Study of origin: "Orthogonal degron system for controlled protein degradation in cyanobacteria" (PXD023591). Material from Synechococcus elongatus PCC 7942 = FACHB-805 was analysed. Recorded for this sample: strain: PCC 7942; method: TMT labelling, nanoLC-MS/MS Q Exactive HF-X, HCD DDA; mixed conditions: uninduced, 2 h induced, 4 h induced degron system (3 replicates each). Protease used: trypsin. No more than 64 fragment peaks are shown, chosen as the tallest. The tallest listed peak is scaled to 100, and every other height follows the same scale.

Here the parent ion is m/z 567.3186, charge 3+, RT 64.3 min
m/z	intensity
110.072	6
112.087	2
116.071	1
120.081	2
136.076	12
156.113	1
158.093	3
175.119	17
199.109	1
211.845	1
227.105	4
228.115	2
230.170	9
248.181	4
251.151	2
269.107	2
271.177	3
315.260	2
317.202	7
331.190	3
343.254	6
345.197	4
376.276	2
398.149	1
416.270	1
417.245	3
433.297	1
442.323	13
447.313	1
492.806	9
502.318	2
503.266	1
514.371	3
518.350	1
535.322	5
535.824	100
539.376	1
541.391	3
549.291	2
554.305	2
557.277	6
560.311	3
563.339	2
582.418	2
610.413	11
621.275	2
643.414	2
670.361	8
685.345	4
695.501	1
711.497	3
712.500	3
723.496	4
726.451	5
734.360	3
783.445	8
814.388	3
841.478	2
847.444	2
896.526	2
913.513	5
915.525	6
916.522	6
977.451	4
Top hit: [TMT6plex]-LVPAIYEMHLER
Posterior probability: 99%
PTMs: a TMT 6/10/11-plex tag on the N-terminus
Calculated monoisotopic mass: 1698.9330 Da
Matched intensity: 31%
Backbone bonds with an ion: 10 of 11
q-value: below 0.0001
Taxon: Synechococcus elongatus
Observed mass: 1698.934 Da
Order not fixed by the main ion series: L10-E11
Fragment assignments: 110.072 immonium H, 112.087 immonium R-NH3, 136.076 immonium Y, 158.093 y1-NH3+, 175.119 y1+, 230.170 intact tag, 315.260 a1+, 343.254 b1+, 398.149 internal EMH, 417.245 y3+, 442.323 b2+, 539.376 b3+, 554.305 y4+, 582.418 a4+, 610.413 b4+, 685.345 y5+, 695.501 a5+, 723.496 b5+, 814.388 y6+, 977.451 y7+
Likely co-fragmented peptide: [TMT6plex]-DM[Oxidation]EIILR/2 at m/z 567.82, with 514.371 y4+, 621.275 b3+, 643.414 y5+, 734.360 b4+, 847.444 b5+